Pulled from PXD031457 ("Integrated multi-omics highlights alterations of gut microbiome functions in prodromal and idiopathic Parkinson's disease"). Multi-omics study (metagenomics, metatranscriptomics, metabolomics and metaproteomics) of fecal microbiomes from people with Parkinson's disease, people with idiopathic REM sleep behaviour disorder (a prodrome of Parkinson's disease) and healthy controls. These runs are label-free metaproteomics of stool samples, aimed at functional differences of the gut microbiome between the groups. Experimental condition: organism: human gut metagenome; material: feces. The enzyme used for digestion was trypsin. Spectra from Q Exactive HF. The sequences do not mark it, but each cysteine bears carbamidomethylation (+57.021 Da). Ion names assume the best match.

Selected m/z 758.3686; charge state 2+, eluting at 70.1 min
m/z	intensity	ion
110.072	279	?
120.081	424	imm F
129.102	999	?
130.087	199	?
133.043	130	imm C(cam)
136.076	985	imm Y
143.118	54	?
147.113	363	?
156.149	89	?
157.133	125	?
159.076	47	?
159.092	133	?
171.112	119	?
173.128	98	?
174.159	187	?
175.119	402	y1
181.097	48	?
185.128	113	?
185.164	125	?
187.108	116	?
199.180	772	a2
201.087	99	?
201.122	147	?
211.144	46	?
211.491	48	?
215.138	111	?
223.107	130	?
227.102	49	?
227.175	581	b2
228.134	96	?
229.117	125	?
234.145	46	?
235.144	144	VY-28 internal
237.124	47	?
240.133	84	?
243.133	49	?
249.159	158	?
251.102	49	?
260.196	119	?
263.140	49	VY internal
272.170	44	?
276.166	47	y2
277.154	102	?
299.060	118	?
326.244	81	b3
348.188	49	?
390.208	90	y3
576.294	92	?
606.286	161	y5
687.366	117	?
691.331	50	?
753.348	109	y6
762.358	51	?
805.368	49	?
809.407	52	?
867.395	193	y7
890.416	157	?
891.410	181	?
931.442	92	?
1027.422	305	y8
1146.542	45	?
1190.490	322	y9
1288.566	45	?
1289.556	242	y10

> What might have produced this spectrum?
LIVYCNFSENTR [0.99]

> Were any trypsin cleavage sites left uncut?
Count: 0.

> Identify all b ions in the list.
b2 and b3.

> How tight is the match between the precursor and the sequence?
Error in ppm: +2.6 (calculated m/z 758.3667).